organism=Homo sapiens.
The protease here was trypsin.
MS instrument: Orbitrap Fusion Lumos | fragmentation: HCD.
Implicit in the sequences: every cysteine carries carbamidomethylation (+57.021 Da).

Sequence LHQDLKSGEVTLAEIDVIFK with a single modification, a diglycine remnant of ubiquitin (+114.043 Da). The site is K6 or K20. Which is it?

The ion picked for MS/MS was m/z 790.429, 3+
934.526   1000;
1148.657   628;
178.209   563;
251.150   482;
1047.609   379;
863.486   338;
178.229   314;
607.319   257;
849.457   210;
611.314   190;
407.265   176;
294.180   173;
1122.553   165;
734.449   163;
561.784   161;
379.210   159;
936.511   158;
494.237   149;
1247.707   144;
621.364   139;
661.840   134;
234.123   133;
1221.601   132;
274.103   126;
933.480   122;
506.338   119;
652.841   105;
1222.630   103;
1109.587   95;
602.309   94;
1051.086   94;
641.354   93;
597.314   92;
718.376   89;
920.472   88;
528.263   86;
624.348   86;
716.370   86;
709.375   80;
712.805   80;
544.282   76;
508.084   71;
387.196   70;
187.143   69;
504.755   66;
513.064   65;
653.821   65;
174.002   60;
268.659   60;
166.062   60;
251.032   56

Site = K6; peptide = LHQDLK[GG]SGEVTLAEIDVIFK. Looking at y8 at 934.526, y9 at 1047.609 and y10 at 1148.657, the match is with K6, not with K20.

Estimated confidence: almost certain, 99%
Ions assigned:
- 294.180: y2 +FK
- 407.265: y3 +I
- 506.338: y4 +V
- 621.364: y5 +D
- 734.449: y6 +I
- 863.486: y7 +E
- 934.526: y8 +A
- 1047.609: y9 +L
- 1148.657: y10 +T
- 251.150: b2 +LH
- 379.210: b3 +Q
- 494.237: b4 +D
- 607.319: b5 +L
- 849.457: b6 +K[GG]
- 1122.553: b9 +SGE
- 561.784: b9^2+
- 611.314: b10^2+ +V
- 661.840: b11^2+ +T
- 718.376: b12^2+ +L
- 602.309: b10-H2O^2+
- 652.841: b11-H2O^2+
- 709.375: b12-H2O^2+
- 274.103: int. SGE
- 387.196: int. K[GG]SG